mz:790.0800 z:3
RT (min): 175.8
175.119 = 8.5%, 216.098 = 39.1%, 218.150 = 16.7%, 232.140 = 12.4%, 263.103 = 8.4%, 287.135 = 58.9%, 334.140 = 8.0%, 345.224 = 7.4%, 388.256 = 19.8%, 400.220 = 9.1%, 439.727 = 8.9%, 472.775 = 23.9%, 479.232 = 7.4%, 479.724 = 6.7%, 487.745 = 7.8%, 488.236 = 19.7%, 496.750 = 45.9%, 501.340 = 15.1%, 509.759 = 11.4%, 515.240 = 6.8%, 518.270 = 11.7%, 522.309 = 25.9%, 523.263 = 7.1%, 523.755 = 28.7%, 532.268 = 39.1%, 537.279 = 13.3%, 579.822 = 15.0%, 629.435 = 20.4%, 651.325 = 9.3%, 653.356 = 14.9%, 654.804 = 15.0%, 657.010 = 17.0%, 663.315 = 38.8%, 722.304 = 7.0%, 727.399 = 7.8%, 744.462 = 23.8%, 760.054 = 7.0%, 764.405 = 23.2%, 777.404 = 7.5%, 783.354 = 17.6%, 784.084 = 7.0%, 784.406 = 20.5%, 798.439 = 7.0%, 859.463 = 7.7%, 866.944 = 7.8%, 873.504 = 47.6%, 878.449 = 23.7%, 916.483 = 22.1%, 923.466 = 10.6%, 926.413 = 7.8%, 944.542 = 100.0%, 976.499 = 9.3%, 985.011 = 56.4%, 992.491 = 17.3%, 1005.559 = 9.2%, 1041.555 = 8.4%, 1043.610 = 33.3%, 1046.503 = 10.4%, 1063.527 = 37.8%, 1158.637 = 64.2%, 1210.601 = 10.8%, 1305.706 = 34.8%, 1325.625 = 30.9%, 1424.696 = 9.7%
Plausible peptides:
* TNAIHNLNNAFDVAEDKLGLAK	0.99
Elemental formula: C103H166N30O34 | Monoisotopic mass: 2367.2183 Da | Precursor mass error: -0.0 ppm | Cleavages seen: 18 of 21 | Protein's organism: Drosophila melanogaster | Precursor neutral mass: 2367.218 Da | Residues the ladder does not order: T1-N2, G19-L20, A21-K22
Assigned peaks:
| m/z | ion |
|---|---|
| 944.542 | y9 |
| 1158.637 | y11 |
| 287.135 | b3 |
| 985.011 | y18^2 |
| 873.504 | y8 |
| 496.750 | b9^2 |
| 216.098 | b2 |
| 532.268 | b10^2 |
| 663.315 | b12^2 |
| 1063.527 | b10 |
| 1305.706 | y12 |
| 1043.610 | y10 |
| 1325.625 | b12 |
| 523.755 | b10-NH3^2 |
| 522.309 | y10^2 |
| 472.775 | y9^2 |
| 744.462 | y7 |
| 878.449 | b8 |
| 764.405 | b7 |
| 916.483 | y17^2 |
| 784.406 | parent-NH3^3 |
| 629.435 | y6 |
| 388.256 | y4 |
| 488.236 | b9-NH3^2 |
| 992.491 | b9 |
| 218.150 | y2 |
| 501.340 | y5 |
| 654.804 | b12-NH3^2 |
| 579.822 | y11^2 |
| 653.356 | y12^2 |
| 537.279 | b5 |
| 1210.601 | b11 |
| 1046.503 | b10-NH3 |
| 1424.696 | b13 |
| 651.325 | b6 |
| 976.499 | y18-NH3^2 |
| 400.220 | b4 |
| 439.727 | b8^2 |
| 1041.555 | y19^2 |
| 263.103 | FD internal |
| 334.140 | AFD internal |
| 487.745 | b9-H2O^2 |
| 859.463 | y16^2 |
| 523.263 | b10-H2O^2 |
| 784.084 | parent-H2O^3 |

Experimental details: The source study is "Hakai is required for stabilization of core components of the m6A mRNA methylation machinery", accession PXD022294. Sample origin: Drosophila melanogaster. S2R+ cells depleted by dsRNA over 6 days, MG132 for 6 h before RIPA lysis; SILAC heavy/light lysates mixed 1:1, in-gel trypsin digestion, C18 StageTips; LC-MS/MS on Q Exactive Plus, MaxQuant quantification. Sample conditions: strain: S2R+; material: cells; genotype: control knockdown (lacZ dsRNA). Proteins were digested with trypsin. The instrument was Q Exactive Plus, and the fragmentation method was HCD.